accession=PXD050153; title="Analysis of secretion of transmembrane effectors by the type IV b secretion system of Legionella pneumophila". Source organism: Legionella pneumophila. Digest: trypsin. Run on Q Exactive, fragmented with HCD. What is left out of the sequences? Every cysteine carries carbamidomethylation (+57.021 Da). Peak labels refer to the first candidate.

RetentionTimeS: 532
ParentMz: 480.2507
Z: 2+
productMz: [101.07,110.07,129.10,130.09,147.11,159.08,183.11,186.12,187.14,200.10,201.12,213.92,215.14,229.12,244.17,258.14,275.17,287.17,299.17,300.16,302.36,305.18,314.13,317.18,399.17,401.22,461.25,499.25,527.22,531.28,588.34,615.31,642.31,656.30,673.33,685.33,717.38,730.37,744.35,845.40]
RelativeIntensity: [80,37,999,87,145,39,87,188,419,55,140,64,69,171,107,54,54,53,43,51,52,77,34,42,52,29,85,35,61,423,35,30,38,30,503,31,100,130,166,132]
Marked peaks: 147.11: y1; 275.17: y2; 461.25: y3; 673.33: y5; 401.22: y6²⁺; 159.08: b2; 287.17: b3; 499.25: b5; 685.33: b6; 129.10: y1-H2O; 130.09: y1-NH3; 258.14: y2-NH3; 656.30: y5-NH3; 399.17: int PDW; 527.22: int PDWQ; 101.07: imm(Q)
Candidate sequences:
- TGKPDWQK [near certain]
Modified residues: none; Theoretical neutral mass: 958.4872 Da; Precursor mass error: -0.4 ppm; Explained intensity: 47%; Bonds covered: 5 of 7; Source protein: Acyl-coenzyme A dehydrogenase (JBJ86_06495, A0AAN5T0Y3); Taxon: Legionella pneumophila; Measured neutral mass: 958.487 Da; Specificity: one end was not made by the enzyme